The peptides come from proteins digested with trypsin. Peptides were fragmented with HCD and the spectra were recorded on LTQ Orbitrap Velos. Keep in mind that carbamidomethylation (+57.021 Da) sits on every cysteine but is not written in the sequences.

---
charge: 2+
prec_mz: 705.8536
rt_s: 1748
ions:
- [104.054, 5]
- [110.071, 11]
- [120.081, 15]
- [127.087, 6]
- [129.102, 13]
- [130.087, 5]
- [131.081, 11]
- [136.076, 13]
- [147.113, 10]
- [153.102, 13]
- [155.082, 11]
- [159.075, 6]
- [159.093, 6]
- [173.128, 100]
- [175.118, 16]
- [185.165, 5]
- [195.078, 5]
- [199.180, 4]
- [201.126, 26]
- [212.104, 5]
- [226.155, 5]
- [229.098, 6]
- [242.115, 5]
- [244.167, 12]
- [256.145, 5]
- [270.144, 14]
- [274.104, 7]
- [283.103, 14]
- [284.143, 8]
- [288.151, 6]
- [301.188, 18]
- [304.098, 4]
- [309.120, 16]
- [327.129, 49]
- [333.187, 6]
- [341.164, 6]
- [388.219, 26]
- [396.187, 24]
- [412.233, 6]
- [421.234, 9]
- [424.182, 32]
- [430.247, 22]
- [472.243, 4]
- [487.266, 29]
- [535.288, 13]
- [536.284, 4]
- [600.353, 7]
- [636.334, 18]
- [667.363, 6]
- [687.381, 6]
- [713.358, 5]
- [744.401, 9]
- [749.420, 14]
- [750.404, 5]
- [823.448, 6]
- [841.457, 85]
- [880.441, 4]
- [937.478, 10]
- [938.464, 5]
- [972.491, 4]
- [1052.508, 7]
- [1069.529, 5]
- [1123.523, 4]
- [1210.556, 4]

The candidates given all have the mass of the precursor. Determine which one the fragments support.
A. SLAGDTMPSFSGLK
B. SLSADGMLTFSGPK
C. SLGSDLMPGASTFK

Option B, SLSADGMLTFSGPK. b and y ions matched: 3 for A, 11 for B and 3 for C.

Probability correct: 99%
Peak annotations: immonium M = 104.054, immonium F = 120.081, y1-18 = 129.102, y1-17 = 130.087, y1 = 147.113, a2 = 173.128, b2 = 201.126, y2-18 = 226.155, internal-SGP = 242.115, y2 = 244.167, b3-18 = 270.144, internal-SAD = 274.104, b3 = 288.151, y3 = 301.188, internal-DGM = 304.098, y4 = 388.219, y5 = 535.288, y6 = 636.334, y7 = 749.420, y9 = 937.478, y10 = 1052.508